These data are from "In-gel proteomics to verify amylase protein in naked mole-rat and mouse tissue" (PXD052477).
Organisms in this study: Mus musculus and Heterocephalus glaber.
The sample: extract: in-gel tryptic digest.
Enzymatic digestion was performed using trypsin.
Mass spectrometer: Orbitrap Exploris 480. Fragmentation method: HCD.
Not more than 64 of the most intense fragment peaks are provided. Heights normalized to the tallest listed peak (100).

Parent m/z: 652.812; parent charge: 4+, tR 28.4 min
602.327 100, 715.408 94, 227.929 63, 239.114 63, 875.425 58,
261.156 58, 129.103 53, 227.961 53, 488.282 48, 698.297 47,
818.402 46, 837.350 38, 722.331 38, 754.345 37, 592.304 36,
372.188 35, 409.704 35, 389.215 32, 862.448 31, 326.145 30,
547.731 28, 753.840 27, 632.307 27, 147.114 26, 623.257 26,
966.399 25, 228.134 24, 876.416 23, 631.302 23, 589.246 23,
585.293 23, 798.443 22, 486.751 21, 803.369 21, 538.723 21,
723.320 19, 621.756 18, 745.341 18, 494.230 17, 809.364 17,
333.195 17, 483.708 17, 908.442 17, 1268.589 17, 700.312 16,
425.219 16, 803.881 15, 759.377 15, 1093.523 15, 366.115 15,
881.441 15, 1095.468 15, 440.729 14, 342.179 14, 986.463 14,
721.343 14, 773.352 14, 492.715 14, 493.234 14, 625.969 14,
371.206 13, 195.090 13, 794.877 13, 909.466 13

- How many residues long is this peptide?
  25 amino acid residues.

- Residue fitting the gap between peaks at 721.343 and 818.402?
  The match is proline (P): gap 97.059, residue mass 97.053.

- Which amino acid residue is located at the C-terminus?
  Residue: lysine (K).

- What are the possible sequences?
  1. THSVSADPSC(+57.02)RPGPGVQGPESATWK 99%

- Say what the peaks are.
  y1-H2O at 129.103, y1 at 147.114, b2 at 239.114, b3 at 326.145, y2 at 333.195, int. GVQG at 342.179, y7^2 at 409.704, b4 at 425.219, y9-H2O^2 at 493.234, b5-H2O at 494.230, y5 at 592.304, b7 at 698.297, y6 at 721.343, b15-NH3^2 at 745.341, b15^2 at 753.840, b15^2 M+1 at 754.345, b16-NH3^2 at 794.877, b16^2 at 803.369, y7 at 818.402, y8 at 875.425, y9-NH3 at 986.463
Further peaks fit a co-eluting peptide: M(+15.99)SMKEVDEQM(+15.99)LNVQNK (3+), giving y2 at 261.156, b3 at 366.115, y3 at 389.215, y4 at 488.282, y5 at 602.327, y6 at 715.408, b7 at 837.350, y7 at 862.448